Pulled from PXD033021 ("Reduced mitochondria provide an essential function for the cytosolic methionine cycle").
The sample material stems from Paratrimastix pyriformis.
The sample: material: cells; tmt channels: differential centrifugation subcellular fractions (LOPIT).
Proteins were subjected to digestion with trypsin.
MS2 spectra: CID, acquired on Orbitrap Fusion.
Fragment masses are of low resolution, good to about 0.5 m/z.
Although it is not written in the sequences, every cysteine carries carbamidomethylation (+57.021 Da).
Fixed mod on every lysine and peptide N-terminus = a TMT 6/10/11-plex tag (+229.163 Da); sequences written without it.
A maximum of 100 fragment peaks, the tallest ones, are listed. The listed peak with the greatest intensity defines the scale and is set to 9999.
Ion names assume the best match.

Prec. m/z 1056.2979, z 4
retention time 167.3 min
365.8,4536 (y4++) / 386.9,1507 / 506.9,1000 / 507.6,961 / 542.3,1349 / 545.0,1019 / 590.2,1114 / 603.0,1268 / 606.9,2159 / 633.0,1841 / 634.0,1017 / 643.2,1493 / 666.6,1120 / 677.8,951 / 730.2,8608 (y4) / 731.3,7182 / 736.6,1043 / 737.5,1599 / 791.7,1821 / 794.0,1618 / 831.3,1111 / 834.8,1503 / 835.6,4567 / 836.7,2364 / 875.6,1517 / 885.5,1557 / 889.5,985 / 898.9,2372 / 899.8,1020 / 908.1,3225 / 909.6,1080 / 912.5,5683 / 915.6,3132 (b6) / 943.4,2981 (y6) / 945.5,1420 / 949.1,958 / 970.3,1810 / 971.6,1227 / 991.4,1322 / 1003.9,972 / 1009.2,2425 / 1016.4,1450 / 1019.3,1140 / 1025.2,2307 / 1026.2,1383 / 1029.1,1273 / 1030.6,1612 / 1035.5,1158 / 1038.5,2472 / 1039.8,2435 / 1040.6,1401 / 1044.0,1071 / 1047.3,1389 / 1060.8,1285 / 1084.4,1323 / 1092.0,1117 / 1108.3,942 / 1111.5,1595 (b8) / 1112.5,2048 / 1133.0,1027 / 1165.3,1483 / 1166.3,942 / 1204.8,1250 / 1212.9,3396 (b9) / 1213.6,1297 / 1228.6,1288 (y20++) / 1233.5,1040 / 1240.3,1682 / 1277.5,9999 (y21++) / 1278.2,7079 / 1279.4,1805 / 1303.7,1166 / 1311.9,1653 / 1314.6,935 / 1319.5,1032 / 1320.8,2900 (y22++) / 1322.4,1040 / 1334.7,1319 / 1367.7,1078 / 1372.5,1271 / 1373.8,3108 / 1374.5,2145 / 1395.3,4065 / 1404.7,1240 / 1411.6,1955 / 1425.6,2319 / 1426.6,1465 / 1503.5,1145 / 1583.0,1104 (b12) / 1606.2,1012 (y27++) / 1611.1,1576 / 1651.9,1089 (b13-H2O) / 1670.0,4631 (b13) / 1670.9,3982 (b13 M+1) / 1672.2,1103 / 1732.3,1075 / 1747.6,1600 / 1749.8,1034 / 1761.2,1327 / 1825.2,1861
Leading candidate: VWLDTAPVTCPLSPPSAPIATVTSFN[+0.9840]YYNVPPCK (60%) or VWLDTAPVTCPLSPPSAPIATVTSFNYYN[+0.9840]VPPCK (15%) or something else (25%)